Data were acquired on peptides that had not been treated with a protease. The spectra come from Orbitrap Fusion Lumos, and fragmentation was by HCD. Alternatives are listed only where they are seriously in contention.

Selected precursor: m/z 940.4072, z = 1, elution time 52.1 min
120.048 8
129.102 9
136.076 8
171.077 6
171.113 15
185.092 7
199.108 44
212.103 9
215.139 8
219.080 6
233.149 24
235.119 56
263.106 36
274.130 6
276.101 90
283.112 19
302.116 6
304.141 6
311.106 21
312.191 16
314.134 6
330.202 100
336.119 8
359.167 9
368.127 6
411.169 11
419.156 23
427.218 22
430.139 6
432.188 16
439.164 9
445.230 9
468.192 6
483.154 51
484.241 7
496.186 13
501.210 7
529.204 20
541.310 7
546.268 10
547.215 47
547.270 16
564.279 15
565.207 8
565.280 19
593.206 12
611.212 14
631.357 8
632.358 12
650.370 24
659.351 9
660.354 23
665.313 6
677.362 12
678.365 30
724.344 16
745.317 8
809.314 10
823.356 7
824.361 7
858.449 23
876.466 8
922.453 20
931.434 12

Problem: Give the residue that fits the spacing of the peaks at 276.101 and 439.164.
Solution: Spacing 163.063 -> tyrosine (Y), residue mass 163.063.

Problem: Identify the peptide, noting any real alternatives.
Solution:
#1 GAM(+15.99)YGDPTL (confidence 99%)

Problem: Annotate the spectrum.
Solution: 136.08 Y immonium; 212.10 b3-CH4SO; 215.14 y2-H2O; 233.15 y2; 276.10 b3; 312.19 y3-H2O; 314.13 int DPT; 330.20 y3; 336.12 int YGD; 368.13 int M(+15.99)YG; 411.17 a4; 427.22 y4-H2O; 432.19 b5-CH4SO; 439.16 b4; 445.23 y4; 468.19 a5; 483.15 int M(+15.99)YGD; 484.24 y5-H2O; 496.19 b5; 547.22 b6-CH4SO; 593.21 b6-H2O; 611.21 b6; 665.31 y6; 745.32 b8-CH4SO; 809.31 b8

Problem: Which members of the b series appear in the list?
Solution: b3, b4, b5, b6 and b8.